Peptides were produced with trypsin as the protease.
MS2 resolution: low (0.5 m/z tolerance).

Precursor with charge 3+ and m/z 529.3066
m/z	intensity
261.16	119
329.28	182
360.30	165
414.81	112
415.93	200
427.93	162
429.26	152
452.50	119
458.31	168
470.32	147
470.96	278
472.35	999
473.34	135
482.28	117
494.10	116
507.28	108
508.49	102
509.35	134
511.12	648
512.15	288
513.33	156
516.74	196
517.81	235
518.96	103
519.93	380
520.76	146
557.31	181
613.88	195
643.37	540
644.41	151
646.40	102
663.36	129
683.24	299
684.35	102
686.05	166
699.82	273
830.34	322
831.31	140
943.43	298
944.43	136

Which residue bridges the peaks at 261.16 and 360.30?
Measured gap 99.14 versus residue mass 99.07: a match to valine (V).

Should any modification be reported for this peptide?
Negative.

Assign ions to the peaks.
261.16 y(2), 360.30 y(3), 415.93 b(8)++, 452.50 y(8)++, 472.35 b(9)++, 516.74 y(9)++, 519.93 b(10)-H2O++, 557.31 b(11)++, 613.88 b(12)++, 643.37 y(6), 644.41 y(6) iso1, 663.36 b(13)++, 683.24 b(7), 684.35 b(7) iso1, 830.34 b(8), 831.31 b(8) iso1, 943.43 b(9), 944.43 b(9) iso1

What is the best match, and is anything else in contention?
1. AAVQNAQFIIGLVNK | 0.99

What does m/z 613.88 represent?
The peak at m/z 613.88 is b(12)++: the first 12 residues (AAVQNAQFIIGL), charge 2+.

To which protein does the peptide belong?
4-hydroxybutyrate coenzyme A transferase (CGI_10010890, K1QUX6), residues 177 to 191; it is shared, with other genes numbering 1.

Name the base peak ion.
The signal at m/z 472.35 is annotated b(9)++: the first 9 residues (AAVQNAQFI), charge 2+.

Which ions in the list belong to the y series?
y2, y3, y6, y8 and y9.